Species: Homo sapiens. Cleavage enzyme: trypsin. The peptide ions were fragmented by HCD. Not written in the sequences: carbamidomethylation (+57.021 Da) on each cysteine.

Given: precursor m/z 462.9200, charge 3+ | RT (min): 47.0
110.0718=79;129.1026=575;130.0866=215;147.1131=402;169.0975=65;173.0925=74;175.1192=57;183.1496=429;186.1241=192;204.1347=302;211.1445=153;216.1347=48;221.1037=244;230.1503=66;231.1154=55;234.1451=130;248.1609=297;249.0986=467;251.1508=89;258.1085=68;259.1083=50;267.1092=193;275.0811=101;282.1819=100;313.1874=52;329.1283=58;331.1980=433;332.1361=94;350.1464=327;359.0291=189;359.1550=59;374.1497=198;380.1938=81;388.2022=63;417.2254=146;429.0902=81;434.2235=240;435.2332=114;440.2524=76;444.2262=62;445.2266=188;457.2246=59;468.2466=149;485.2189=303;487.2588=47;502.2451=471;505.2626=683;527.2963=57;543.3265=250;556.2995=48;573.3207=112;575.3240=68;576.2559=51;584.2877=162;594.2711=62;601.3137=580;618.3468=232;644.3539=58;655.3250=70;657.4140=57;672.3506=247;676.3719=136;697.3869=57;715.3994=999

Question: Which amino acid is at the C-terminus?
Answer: Lysine, written K.

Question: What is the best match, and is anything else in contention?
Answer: KVCNVAPIAGETK
Estimated confidence: confident, 99%

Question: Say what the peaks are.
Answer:
- y1-H2O+, 129.1026
- y1-NH3+, 130.0866
- y1+, 147.1131
- int(AP), 169.0975
- b2-NH3+, 211.1445
- y2-H2O+, 230.1503
- y2+, 248.1609
- int(AGE), 258.1085
- int(CN), 275.0811
- int(API), 282.1819
- int(AGET), 359.1550
- int(VCN), 374.1497
- b3+, 388.2022
- y4+, 434.2235
- int(PIAGE), 468.2466
- b4-NH3+, 485.2189
- b4+, 502.2451
- y5+, 505.2626
- a5+, 573.3207
- b5-NH3+, 584.2877
- b5+, 601.3137
- y6+, 618.3468
- a6+, 644.3539
- b6-NH3+, 655.3250
- b6+, 672.3506
- y7-H2O+, 697.3869
- y7+, 715.3994